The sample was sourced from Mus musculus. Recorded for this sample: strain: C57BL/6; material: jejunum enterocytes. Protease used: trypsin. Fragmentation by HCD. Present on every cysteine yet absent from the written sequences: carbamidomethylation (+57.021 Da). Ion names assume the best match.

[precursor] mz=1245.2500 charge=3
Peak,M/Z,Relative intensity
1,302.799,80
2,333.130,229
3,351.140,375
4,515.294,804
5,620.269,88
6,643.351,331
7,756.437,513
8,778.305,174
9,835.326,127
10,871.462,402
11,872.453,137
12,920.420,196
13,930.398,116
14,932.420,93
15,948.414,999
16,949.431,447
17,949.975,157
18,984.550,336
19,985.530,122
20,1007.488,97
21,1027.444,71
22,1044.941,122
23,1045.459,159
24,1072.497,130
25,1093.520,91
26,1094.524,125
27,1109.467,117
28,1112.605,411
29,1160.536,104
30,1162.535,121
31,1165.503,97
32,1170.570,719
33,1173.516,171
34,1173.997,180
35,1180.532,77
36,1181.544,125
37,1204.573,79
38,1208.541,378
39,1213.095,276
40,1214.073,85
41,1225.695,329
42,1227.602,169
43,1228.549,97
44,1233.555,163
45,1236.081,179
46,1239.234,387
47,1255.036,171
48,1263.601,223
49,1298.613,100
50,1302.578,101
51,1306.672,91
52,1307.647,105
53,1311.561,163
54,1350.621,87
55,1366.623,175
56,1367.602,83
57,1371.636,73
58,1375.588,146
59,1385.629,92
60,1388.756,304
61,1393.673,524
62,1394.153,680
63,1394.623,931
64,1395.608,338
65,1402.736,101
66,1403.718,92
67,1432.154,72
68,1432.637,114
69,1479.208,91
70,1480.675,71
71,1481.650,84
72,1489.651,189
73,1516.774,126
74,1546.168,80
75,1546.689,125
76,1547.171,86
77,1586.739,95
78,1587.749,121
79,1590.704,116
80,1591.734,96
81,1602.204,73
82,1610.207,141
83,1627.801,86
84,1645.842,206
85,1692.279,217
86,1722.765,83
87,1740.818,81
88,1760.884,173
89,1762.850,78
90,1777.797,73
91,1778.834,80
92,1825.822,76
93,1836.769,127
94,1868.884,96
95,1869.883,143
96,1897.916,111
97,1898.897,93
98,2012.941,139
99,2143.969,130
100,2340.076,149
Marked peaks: no ion series assigned
First choice: unassigned
Observed mass: 3732.728 Da